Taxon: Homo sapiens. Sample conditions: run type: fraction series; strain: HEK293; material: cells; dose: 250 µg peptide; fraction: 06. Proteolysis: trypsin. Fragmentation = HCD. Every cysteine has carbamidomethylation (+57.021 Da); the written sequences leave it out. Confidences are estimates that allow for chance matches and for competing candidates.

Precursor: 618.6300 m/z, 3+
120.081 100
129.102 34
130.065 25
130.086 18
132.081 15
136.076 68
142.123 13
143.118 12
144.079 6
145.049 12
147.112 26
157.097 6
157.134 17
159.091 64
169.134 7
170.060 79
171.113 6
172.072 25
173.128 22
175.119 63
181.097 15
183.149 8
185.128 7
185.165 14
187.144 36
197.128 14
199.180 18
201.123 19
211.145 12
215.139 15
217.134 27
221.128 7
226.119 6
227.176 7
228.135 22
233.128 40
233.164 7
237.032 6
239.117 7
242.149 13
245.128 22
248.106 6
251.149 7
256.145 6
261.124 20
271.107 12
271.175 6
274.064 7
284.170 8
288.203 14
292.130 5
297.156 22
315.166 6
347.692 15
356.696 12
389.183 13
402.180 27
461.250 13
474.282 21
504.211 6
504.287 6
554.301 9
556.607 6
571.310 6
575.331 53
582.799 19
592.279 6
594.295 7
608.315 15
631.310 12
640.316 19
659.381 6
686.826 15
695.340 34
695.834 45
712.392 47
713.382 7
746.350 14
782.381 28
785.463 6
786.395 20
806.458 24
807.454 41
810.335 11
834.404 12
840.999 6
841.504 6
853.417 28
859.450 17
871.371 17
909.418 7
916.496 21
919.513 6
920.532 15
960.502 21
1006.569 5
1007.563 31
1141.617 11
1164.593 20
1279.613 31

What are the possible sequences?
WPYQN(+0.98)GFTFHTWLR
How sure: 99%

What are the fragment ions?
[(120.081, "immonium F"), (136.076, "immonium Y"), (159.091, "immonium W"), (175.119, "y(1)"), (256.145, "a(2)"), (271.175, "y(2)-17"), (288.203, "y(2)"), (347.692, "y(5)-18^2"), (356.696, "y(5)^2"), (389.183, "internal PYQ"), (474.282, "y(3)"), (504.211, "internal PYQN(+0.98)"), (556.607, "y(13)^3"), (575.331, "y(4)"), (582.799, "y(9)^2"), (631.310, "y(10)-18^2"), (640.316, "y(10)^2"), (695.340, "y(11)-18^2"), (695.834, "y(11)-17^2"), (712.392, "y(5)"), (834.404, "y(13)^2"), (859.450, "y(6)"), (960.502, "y(7)"), (1164.593, "y(9)"), (1279.613, "y(10)")]